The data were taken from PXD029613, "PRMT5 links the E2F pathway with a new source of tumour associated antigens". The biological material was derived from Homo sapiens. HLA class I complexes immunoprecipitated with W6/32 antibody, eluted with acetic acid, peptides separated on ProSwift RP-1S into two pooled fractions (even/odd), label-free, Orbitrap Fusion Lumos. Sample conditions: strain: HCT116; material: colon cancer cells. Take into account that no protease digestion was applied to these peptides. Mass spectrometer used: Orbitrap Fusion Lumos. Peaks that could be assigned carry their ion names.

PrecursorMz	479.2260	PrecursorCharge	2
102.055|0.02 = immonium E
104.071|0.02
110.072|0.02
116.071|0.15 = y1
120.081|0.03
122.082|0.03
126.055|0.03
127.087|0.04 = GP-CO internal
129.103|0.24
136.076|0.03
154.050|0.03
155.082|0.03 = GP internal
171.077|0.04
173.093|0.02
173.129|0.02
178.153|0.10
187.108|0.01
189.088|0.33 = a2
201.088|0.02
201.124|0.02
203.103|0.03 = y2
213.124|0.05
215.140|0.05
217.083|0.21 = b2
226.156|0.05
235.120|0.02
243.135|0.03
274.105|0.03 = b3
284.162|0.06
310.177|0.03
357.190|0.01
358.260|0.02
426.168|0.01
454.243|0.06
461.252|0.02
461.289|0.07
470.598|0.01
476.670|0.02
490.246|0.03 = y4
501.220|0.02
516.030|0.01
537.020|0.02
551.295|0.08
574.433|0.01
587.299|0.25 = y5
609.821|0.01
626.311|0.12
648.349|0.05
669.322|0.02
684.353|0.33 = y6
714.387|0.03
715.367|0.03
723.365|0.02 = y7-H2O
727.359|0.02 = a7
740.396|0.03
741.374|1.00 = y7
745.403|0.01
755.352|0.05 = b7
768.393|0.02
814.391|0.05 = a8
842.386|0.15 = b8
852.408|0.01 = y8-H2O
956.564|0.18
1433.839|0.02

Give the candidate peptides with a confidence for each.
1) SEGPPRMSP | confident, 99%

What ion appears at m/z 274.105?
The identity of the m/z 274.105 peak is b3: the first 3 residues (SEG), charge 1+.

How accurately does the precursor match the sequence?
Compared with the calculated m/z (479.2266), the error amounts to -1.2 ppm.